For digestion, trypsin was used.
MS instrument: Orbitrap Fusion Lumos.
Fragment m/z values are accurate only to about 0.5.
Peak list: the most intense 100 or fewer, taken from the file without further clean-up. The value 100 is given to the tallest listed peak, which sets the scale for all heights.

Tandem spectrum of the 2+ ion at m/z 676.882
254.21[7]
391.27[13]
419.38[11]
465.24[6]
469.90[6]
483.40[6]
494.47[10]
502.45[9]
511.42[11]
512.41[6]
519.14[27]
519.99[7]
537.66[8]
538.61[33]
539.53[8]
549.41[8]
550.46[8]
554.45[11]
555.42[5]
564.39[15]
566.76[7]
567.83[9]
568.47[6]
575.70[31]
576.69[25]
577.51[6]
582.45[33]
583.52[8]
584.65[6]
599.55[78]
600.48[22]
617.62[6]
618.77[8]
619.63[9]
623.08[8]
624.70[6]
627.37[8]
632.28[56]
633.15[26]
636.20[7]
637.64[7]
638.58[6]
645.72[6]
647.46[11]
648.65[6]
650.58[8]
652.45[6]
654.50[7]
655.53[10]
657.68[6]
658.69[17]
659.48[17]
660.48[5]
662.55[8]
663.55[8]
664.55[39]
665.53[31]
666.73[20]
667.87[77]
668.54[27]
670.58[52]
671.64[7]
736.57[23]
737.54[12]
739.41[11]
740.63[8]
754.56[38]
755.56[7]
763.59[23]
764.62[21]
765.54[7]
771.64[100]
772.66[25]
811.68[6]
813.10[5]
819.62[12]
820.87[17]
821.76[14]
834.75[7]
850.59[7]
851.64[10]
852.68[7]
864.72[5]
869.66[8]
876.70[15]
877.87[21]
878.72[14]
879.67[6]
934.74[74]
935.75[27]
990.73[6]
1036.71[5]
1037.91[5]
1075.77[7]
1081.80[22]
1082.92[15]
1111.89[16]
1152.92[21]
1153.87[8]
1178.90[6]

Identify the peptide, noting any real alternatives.
VTAFYTAPTLIR
Posterior probability: 99%
Competing matches: n/a

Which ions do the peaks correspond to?
254.21	b3-18
419.38	b4
502.45	y4
554.45	a5
564.39	b5-18
582.45	b5
583.52	b5 iso1
599.55	y5
600.48	y5 iso1
655.53	a6
667.87	parent-18^2
670.58	y6
671.64	y6 iso1
736.57	b7-18
737.54	b7-18 iso1
754.56	b7
755.56	b7 iso1
771.64	y7
772.66	y7 iso1
851.64	b8
852.68	b8 iso1
934.74	y8
935.75	y8 iso1
1081.80	y9
1082.92	y9 iso1
1152.92	y10
1153.87	y10 iso1
1178.90	b11